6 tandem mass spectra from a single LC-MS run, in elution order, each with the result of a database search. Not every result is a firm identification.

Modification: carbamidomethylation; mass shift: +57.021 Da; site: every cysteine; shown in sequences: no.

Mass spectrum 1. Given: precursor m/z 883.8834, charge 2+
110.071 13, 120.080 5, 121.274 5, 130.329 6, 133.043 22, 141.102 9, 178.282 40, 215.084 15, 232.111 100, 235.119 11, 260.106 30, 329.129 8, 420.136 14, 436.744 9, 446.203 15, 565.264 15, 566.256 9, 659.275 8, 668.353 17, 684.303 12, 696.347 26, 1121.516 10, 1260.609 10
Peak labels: 565.264 (y5), 1260.609 (y11), 260.106 (b2 +CV), 420.136 (b3 +C), 684.303 (y6-H2O), 133.043 (a1), 232.111 (a2), 235.119 (HP internal), 446.203 (PGYQ internal), 696.347 (PGYQLH internal), 110.071 (imm H)
Possible identities:
- CVCSPGYQLHPSQAY (confidence 90%)
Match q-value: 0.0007
Termini: one end was not made by the enzyme

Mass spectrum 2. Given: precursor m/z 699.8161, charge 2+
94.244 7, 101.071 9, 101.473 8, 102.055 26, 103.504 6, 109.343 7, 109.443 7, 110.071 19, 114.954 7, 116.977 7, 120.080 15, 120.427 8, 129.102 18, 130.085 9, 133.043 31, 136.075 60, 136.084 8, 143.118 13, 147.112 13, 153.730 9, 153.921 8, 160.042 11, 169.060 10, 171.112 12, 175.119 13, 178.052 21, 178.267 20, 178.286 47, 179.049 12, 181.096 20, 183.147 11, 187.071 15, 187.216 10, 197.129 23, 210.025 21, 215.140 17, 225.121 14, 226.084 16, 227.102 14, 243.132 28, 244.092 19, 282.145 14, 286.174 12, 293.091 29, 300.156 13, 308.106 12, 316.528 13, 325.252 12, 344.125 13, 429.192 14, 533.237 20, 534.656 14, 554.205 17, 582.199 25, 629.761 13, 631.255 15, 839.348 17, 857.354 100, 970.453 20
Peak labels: 147.112 (y1 +K), 631.255 (y5), 857.354 (y7 +PE), 970.453 (y8 +L), 187.071 (b2 +EG), 300.156 (b3 +L), 429.192 (b4 +E), 129.102 (y1-H2O), 130.085 (y1-NH3), 839.348 (y7-H2O), 169.060 (b2-H2O), 282.145 (b3-H2O), 102.055 (a1), 582.199 (PED(-18.01)EE internal)
Possible identities:
- EGLELPED(-18.01)EEEK (confidence 50%)
- EGLELPEDE(-18.01)EEK (confidence 10%)
- EGLELPEDEE(-18.01)EK (confidence 10%)
- EGLELPEDEEE(-18.01)K (confidence 10%)

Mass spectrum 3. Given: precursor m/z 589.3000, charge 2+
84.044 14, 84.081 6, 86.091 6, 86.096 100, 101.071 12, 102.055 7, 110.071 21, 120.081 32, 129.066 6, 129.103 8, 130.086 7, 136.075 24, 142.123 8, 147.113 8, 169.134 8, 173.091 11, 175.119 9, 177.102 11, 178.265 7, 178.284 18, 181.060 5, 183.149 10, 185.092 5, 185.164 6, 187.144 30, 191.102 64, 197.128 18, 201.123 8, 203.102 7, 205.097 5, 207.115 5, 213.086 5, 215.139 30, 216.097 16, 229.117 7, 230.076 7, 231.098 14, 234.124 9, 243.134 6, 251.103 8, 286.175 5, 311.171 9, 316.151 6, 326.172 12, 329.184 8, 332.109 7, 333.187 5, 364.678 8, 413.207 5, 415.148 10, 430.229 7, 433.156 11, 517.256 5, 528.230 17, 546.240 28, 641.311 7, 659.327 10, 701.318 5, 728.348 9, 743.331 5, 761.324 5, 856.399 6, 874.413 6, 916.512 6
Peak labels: 191.102 (y2 +TA), 215.139 (b2 +IT), 546.240 (b5 +ESD), 659.327 (b6 +L), 874.413 (b8 +SQ), 173.091 (y2-H2O), 286.175 (y3-H2O), 197.128 (b2-H2O), 326.172 (b3-H2O), 413.207 (b4-H2O), 528.230 (b5-H2O), 641.311 (b6-H2O), 728.348 (b7-H2O), 856.399 (b8-H2O), 187.144 (a2), 201.123 (LS internal), 203.102 (TE-CO internal), 213.086 (TE-H2O internal), 216.097 (SQ internal), 229.117 (DL internal), 231.098 (TE internal), 311.171 (LSQ-H2O internal), 316.151 (SDL internal), 329.184 (LSQ internal), 332.109 (ESD internal), 430.229 (SQLT internal), 433.156 (TESD internal), 84.044 (imm E-H2O), 86.096 (imm L/I), 101.071 (imm Q), 102.055 (imm E)
Possible identities:
- ITESDLSQLTA (confidence 99%)
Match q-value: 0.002
Termini: one end was not made by the enzyme

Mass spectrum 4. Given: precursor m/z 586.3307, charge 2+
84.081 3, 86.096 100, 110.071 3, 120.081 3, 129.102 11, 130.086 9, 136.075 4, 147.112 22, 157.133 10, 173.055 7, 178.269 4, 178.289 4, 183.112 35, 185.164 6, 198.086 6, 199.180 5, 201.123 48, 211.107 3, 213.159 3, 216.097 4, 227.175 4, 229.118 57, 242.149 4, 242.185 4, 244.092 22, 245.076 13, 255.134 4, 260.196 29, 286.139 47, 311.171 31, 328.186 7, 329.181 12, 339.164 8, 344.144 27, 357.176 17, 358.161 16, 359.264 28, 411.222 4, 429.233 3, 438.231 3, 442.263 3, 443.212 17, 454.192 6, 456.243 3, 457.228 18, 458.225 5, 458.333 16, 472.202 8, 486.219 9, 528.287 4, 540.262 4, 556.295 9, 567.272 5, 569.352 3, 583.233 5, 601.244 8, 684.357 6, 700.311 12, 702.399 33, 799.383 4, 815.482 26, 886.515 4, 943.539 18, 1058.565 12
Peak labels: 147.112 (y1 +K), 260.196 (y2 +L), 359.264 (y3 +V), 458.333 (y4 +V), 702.399 (y6 +DE), 815.482 (y7 +L), 886.515 (y8 +A), 943.539 (y9 +G), 1058.565 (y10 +D), 229.118 (b2 +LD), 286.139 (b3 +G), 357.176 (b4 +A), 129.102 (y1-H2O), 130.086 (y1-NH3), 242.185 (y2-H2O), 211.107 (b2-H2O), 339.164 (b4-H2O), 567.272 (b6-H2O), 201.123 (a2), 329.181 (a4), 173.055 (DG internal), 185.164 (VL-CO internal), 213.159 (VL internal), 242.149 (GAL internal), 244.092 (DGA internal), 245.076 (DE internal), 328.186 (EVV internal), 344.144 (DEV internal), 358.161 (LDE internal), 443.212 (DEVV internal), 457.228 (LDEV internal), 84.081 (imm K-NH3), 86.096 (imm L/I)
Possible identities:
- LDGALDEVVLK (confidence 99%)
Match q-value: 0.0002
Termini: one end was not made by the enzyme

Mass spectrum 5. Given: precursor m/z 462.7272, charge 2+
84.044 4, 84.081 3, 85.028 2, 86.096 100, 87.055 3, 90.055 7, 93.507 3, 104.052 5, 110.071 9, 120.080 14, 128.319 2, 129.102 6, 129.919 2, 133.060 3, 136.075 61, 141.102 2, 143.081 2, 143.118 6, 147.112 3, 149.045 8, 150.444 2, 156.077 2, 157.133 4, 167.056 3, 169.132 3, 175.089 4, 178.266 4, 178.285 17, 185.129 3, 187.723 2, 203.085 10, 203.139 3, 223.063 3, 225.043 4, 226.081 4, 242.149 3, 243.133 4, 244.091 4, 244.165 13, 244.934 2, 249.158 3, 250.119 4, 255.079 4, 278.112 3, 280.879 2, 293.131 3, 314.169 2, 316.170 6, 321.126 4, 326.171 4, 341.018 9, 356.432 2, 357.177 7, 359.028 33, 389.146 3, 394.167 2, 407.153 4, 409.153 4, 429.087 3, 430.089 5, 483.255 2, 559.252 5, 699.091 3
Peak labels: 90.055 (y1 +A), 203.139 (y2 +L), 203.085 (b2 +MA), 316.170 (b3 +L), 559.252 (b5 +EN), 185.129 (y2-H2O), 175.089 (a2), 226.081 (EN-H2O internal), 243.133 (LE internal), 244.091 (EN internal), 250.119 (NY-CO internal), 278.112 (NY internal), 314.169 (ALE internal), 357.177 (LEN internal), 389.146 (ENY-H2O internal), 407.153 (ENY internal), 84.044 (imm E-H2O), 86.096 (imm L/I), 87.055 (imm N), 104.052 (imm M), 136.075 (imm Y)
Possible identities:
- MALENYLA (confidence 50%)

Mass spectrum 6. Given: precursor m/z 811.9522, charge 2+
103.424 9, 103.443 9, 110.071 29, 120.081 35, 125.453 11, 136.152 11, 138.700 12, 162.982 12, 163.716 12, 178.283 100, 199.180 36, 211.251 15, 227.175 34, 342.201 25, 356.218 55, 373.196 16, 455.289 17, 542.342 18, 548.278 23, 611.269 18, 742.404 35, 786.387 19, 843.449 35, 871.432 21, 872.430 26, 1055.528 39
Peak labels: 742.404 (y8), 843.449 (y9 +T), 1055.528 (y11 +PD), 227.175 (b2 +II), 356.218 (b3 +E), 455.289 (b4 +V), 199.180 (a2), 342.201 (IEV internal), 611.269 (PDTPAE internal)
Possible identities:
- IIEVIPDTPAEAGGLK (confidence 90%)
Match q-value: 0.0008
Termini: one end was not made by the enzyme

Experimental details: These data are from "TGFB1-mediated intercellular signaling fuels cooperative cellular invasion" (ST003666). Taxon: Homo sapiens. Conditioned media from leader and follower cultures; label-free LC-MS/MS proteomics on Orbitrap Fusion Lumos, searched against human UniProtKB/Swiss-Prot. Sample details: material: conditioned medium; strain: follower subpopulation. The proteins underwent trypsin digestion. The fragmentation method was HCD, and the measurements were made on Thermo Orbitrap Fusion Lumos Tribrid.